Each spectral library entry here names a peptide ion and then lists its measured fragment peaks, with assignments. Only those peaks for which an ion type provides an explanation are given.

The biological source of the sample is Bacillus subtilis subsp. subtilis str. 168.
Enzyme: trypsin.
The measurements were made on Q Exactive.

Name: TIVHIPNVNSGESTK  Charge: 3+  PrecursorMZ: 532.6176
110.072,25 imm H;129.102,100 y1-H2O+;130.086,25 y1-NH3+;147.113,68 y1+;159.091,25 y3-H2O++
187.144,50 a2+;215.139,9 b2+;230.150,20 y2-H2O+;248.160,6 y2+;335.193,6 y3+
451.269,14 b4+;521.254,5 y5+;564.352,15 b5+;608.288,12 y6+;722.331,11 y7+
775.444,6 b7+
P(correct): 99%

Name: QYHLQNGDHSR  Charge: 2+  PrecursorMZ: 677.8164
110.072,100 imm H;175.119,33 y1+;223.156,24 internal-HL-CO;251.150,27 internal-HL;262.152,16 y2+
264.135,36 a2+;274.118,27 b2-H2O+;399.210,88 y3+;411.176,18 b3-H2O+;412.163,85 b3-NH3+
429.191,28 b3+;532.255,25 y9++;571.258,13 y5+;669.301,14 precursor-NH3++;685.303,29 y6+
796.339,16 y7-NH3+;813.363,61 y7+;926.448,56 y8+;1063.494,29 y9+
P(correct): 99%

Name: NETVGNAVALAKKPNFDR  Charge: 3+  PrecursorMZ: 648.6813
102.056,43 imm E;175.119,68 y1+;216.099,91 a2+;226.083,43 b2-H2O+;243.108,25 internal-GNA
244.093,82 b2+;271.140,29 internal-VGN;327.130,40 b3-H2O+;342.178,20 internal-VGNA;345.141,22 b3+
776.404,32 y6+;850.981,58 y16++;904.496,9 y7+;915.500,13 y17++;975.542,30 y8+
1088.630,18 y9+;1159.654,31 y10+;1500.826,100 y14+;1599.887,36 y15+
P(correct): 99%

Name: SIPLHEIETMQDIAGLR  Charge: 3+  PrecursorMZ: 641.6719
101.072,4 imm Q;104.053,16 imm M;110.072,18 imm H;143.118,4 internal-GL-CO;158.093,2 y1-NH3+
171.113,2 internal-GL;173.129,100 a2+;175.119,12 y1+;183.150,3 internal-IP-CO;201.124,17 b2+
211.145,3 internal-IP;244.093,6 internal-QD;249.098,2 internal-HE-H2O;251.151,2 internal-LH;260.107,2 internal-MQ
267.109,8 internal-HE;271.177,2 y2-NH3+;288.204,2 y2+;328.199,2 y3-NH3+;345.225,17 y3+
348.203,7 internal-PLH;357.178,2 internal-QDI;375.134,2 internal-MQD;380.193,3 internal-LHE;399.236,2 y4-NH3+
416.262,36 y4+;477.246,15 internal-PLHE;529.347,24 y5+;590.330,9 internal-PLHEI;644.373,36 y6+
719.375,11 internal-PLHEIE;754.421,5 y7-H2O+;755.405,8 y7-NH3+;772.433,33 y7+;790.451,2 b7+
903.474,8 y8+;919.492,3 b8+;1002.522,8 b9-H2O+;1004.520,7 y9+;1020.536,5 b9+
1115.551,2 y10-H2O+;1133.566,10 y10+;1246.637,6 y11+;1375.696,4 y12+;1512.752,10 y13+
1722.893,8 y15+
P(correct): 99%

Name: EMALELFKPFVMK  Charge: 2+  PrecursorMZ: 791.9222
129.102,80 y1-H2O+;130.086,24 y1-NH3+;147.112,64 y1+;233.095,65 a2+;243.135,21 internal-LE
261.089,33 b2+;278.152,46 y2+;314.117,33 b3-H2O+;332.128,78 b3+;344.198,40 internal-PFV
621.342,100 y5+;896.512,49 y7+;1009.600,34 y8+;1138.623,21 y9+
P(correct): 99%